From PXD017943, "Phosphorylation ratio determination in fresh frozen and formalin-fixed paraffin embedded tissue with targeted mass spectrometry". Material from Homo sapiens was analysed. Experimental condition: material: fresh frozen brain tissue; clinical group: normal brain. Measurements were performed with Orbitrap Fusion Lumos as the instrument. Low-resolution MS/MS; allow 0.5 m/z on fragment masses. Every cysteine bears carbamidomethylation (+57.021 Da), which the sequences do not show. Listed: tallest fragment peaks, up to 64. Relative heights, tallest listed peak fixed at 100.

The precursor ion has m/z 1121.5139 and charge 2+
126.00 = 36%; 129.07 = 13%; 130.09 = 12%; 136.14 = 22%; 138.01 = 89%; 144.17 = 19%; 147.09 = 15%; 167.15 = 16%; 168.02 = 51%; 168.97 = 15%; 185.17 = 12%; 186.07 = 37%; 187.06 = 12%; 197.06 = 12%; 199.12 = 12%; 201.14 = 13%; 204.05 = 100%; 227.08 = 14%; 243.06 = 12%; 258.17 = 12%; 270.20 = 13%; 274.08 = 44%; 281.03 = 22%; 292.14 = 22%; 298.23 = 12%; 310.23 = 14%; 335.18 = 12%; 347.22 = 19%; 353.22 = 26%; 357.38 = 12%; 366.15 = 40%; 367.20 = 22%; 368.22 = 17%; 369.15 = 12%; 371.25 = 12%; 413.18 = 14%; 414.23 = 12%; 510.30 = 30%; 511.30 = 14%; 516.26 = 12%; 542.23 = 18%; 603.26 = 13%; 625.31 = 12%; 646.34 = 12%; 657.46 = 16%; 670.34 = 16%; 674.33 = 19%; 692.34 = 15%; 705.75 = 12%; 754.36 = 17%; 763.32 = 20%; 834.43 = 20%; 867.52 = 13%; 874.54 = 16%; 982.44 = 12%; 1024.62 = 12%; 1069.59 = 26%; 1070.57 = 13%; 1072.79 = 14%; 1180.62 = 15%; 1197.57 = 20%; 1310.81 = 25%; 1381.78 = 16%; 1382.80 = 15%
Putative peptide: SLS(+79.97)TYSAAALQSDLEDSLYK
Estimated probability: 0.50
Close rivals: SLSTYS(+79.97)AAALQSDLEDSLYK [0.30]; S(+79.97)LSTYSAAALQSDLEDSLYK [0.10]; SLST(+79.97)YSAAALQSDLEDSLYK [0.10]
Localization is not certain.
Taxon: Homo sapiens
Measured neutral mass: 2241.013 Da
Assigned peaks (best match): 129.07: y1-H2O; 136.14: Y immonium; 147.09: y1; 201.14: b2; 270.20: b3-H3PO4; 292.14: y2-H2O; 310.23: y2; 371.25: b4-H3PO4; 510.30: y4; 625.31: y5; 692.34: b7-H3PO4; 754.36: y6; 763.32: b8-H3PO4; 834.43: b9-H3PO4; 867.52: y7; 982.44: y8; 1069.59: y9; 1070.57: y9 isotope; 1072.79: precursor-H3PO4^2+; 1180.62: y10-NH3; 1197.57: y10; 1310.81: y11; 1381.78: y12; 1382.80: y12 isotope